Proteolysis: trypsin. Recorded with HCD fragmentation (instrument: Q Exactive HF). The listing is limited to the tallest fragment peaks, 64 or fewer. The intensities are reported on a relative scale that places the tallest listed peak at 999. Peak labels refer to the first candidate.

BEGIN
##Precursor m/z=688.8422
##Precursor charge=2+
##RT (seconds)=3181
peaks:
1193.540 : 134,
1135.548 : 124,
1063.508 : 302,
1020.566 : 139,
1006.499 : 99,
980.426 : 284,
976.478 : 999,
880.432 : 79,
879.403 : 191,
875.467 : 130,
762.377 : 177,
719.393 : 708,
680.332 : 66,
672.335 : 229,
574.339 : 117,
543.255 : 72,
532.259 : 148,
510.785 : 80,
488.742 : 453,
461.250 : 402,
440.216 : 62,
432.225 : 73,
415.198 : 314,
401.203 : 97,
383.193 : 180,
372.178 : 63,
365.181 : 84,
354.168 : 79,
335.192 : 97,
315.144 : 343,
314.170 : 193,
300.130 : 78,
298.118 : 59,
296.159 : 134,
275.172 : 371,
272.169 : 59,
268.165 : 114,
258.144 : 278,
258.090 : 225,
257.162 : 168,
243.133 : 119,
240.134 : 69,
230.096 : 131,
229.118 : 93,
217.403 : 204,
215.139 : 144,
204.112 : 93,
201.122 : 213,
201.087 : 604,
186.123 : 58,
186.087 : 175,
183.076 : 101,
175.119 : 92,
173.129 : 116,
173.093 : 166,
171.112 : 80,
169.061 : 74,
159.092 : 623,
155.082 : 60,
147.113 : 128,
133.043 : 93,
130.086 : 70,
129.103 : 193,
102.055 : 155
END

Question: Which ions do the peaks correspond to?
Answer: 147.113 = y1 +K | 335.192 = y3 +ST | 719.393 = y7 | 440.216 = y8^2 +C(+57.02) | 976.478 = y9 +P | 488.742 = y9^2 | 1063.508 = y10 +S | 532.259 = y10^2 | 201.087 = b2 +EA | 314.170 = b3 +L | 401.203 = b4 +S | 129.103 = y1-18 | 130.086 = y1-17 | 183.076 = b2-18 | 296.159 = b3-18 | 383.193 = b4-18 | 102.055 = a1 | 173.093 = a2 | 680.332 = precursor-17^2 | 133.043 = immonium C(cam)

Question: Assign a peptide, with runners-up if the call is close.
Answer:
1) EALSPC(+57.02)PSTVSTK, 0.99